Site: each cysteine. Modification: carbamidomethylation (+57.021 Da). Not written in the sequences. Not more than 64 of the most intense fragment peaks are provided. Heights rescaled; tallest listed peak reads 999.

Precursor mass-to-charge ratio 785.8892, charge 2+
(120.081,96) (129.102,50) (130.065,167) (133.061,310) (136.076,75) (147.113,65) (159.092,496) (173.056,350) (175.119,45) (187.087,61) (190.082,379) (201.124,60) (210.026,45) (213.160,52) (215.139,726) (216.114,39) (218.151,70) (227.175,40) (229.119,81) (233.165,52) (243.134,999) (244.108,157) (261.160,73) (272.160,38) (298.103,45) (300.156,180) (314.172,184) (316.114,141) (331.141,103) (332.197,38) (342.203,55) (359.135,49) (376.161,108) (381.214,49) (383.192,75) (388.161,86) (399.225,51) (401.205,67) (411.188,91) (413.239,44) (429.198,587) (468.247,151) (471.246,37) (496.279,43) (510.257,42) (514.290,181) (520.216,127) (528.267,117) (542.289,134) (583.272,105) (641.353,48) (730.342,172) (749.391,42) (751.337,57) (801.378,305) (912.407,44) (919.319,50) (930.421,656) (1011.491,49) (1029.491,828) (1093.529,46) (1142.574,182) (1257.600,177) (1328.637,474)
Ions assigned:
mz,ion
147.11,y1
218.15,y2
381.21,y3
468.25,y4
583.27,y5
730.34,y6
801.38,y7
930.42,y8
1029.49,y9
1142.57,y10
1257.60,y11
1328.64,y12
243.13,b2
314.17,b3
429.20,b4
641.35,b6
129.10,y1-H2O
201.12,y2-NH3
912.41,y8-H2O
411.19,b4-H2O
215.14,a2
401.21,a4
213.16,internal-IV
229.12,internal-DI
298.10,internal-EAD-H2O
300.16,internal-ADI
316.11,internal-EAD
342.20,internal-IVE
399.23,internal-ADIV
413.24,internal-IVEA
120.08,immonium F
136.08,immonium Y
Assignment: LEADIVEAFDSYAK, near certain
Mods: none
Chemical formula: C71H107N15O25
Theoretical neutral mass: 1569.7563 Da
Error: +4.8 ppm
Intensity explained: 66%
Bonds covered: 12 of 13
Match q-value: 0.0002
Source protein: Atln-1 (WBGene00095978, A0A2A6CAL3)
Position in protein: 981-994
Organism: Pristionchus pacificus
Measured neutral mass: 1569.764 Da

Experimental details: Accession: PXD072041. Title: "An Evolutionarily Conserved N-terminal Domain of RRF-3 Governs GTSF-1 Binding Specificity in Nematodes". The study covers Caenorhabditis briggsae and Pristionchus pacificus. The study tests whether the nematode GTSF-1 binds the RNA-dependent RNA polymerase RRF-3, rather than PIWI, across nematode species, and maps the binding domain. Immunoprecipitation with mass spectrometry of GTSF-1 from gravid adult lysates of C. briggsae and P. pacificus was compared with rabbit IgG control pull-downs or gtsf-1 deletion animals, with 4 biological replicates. Experimental condition: material: whole animals (gravid adults); genotype: wild type; treatment: IgG control (rabbit IgG); time: adult; extract: immunoprecipitation. Proteolytic enzyme: trypsin. Fragmentation by HCD; spectra measured on Q Exactive Plus.